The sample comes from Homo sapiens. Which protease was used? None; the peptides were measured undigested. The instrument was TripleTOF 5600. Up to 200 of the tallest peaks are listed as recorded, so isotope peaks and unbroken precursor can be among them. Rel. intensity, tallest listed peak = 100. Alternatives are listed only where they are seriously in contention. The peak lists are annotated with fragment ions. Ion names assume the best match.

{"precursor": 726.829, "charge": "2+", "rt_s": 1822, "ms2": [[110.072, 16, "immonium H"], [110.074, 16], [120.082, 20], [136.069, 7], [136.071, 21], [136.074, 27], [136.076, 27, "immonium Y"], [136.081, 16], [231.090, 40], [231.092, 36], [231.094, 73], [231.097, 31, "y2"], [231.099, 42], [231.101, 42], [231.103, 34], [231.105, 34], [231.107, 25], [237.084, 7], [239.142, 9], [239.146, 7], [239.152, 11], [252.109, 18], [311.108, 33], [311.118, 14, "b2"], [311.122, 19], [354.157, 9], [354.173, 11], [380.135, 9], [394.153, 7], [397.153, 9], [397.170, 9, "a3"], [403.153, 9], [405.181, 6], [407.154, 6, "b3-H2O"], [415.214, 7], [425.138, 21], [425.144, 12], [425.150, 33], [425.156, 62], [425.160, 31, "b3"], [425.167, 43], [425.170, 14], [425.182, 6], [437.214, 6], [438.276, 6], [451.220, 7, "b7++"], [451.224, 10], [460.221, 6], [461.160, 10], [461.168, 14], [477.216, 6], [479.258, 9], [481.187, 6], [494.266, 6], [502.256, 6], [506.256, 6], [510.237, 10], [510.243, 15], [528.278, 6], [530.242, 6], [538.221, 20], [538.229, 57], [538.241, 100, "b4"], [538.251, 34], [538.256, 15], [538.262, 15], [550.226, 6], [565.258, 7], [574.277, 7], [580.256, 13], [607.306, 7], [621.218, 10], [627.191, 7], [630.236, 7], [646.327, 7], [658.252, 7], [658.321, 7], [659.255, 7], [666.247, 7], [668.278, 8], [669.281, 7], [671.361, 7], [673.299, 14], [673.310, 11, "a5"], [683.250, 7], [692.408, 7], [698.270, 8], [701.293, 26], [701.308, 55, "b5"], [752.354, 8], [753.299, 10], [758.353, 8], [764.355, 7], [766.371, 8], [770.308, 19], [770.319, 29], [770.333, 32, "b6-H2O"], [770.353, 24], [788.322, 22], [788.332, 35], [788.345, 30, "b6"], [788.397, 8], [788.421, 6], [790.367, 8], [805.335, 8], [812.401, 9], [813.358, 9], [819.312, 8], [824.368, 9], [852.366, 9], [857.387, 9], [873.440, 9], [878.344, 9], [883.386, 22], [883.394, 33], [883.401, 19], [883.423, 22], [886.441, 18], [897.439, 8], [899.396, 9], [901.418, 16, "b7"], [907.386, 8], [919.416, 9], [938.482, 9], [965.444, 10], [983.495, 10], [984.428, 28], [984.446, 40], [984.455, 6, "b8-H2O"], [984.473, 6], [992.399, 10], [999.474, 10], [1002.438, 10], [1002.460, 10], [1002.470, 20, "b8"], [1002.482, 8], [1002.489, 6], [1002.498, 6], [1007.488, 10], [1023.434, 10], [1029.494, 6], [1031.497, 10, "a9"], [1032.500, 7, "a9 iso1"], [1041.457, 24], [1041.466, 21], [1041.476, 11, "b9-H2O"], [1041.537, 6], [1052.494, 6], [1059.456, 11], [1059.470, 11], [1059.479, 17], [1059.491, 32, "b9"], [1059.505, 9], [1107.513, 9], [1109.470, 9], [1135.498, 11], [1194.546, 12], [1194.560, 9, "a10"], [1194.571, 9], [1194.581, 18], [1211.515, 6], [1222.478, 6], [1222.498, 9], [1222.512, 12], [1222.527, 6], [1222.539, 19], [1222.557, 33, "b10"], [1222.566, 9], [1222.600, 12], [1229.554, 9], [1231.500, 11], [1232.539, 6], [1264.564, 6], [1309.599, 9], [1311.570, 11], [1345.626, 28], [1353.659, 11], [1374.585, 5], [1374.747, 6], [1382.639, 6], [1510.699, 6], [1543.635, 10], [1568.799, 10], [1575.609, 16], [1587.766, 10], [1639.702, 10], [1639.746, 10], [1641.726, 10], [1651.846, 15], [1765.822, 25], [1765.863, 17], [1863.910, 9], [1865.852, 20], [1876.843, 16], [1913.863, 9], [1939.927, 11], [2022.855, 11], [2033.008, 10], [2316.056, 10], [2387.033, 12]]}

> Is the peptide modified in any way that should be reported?
Affirmative: acetylation on the N-terminus.

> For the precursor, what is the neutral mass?
The m/z less the proton mass (1.00728), all multiplied by 2, is 1451.643 Da.

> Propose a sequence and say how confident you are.
- (ac)-MHNLYSITGYPD (0.99)